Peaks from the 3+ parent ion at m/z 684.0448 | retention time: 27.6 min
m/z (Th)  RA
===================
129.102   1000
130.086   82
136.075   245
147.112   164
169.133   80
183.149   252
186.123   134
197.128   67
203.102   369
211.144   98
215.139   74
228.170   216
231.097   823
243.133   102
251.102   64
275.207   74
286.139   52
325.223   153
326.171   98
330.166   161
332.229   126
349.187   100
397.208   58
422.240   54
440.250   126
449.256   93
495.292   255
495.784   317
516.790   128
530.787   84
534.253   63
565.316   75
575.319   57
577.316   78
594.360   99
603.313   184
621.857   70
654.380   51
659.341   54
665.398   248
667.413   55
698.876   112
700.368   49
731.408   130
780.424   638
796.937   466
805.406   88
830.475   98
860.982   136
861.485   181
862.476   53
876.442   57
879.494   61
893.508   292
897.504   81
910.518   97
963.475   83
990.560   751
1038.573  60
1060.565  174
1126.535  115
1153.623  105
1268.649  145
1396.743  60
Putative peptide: TEVKPVKDYPIDAVYGKK (confident)
Mods: none | Elemental formula: C95H152N22O28 | Calculated monoisotopic mass: 2049.1146 Da | Measured neutral mass: 2049.113 Da | Order not shown by the fragments: T1-E2, P5-V6
Fragment assignments: y1-H2O at 129.102, b2 at 231.097, y9 at 990.560, y7 at 780.424, y14++ at 796.937, a2 at 203.102, y9++ at 495.784, y8 at 893.508, y4 at 495.292, int. PI-CO at 183.149, y6 at 665.398, Y immonium at 136.075, int. VK at 228.170, int. PVKDY at 603.313, y15++ 13C at 861.485, b9 at 1060.565, y1 at 147.112, b3 at 330.166, int. VKP at 325.223, y11 at 1268.649, y15++ at 860.982, int. GK at 186.123, y3 at 332.229, b4-H2O at 440.250, y12++ at 698.876, y10 at 1153.623, int. YGK at 349.187, y5 at 594.360, int. PID at 326.171, int. PI at 211.144, y16++ at 910.518, b8++ at 449.256, b9++ at 530.787, y1-NH3 at 130.086, b8 at 897.504, int. PV-CO at 169.133, y10++ at 577.316, y2 at 275.207, int. PV at 197.128, b8-H2O at 879.494, y12 at 1396.743, int. PIDA at 397.208, int. PIDAVY at 659.341, int. DAV at 286.139, b6 at 654.380, int. PVKDYP at 700.368

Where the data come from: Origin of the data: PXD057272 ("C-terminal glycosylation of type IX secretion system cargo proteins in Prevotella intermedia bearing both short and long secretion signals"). The sample material stems from Prevotella intermedia ATCC 25611 = DSM 20706. Experimental condition: strain: ATCC 25611; medium: brain-heart infusion and tryptic soy broth with hemin, vitamin K and cysteine; time: 24 h growth. enzyme=trypsin. Instrument | Orbitrap Fusion Lumos.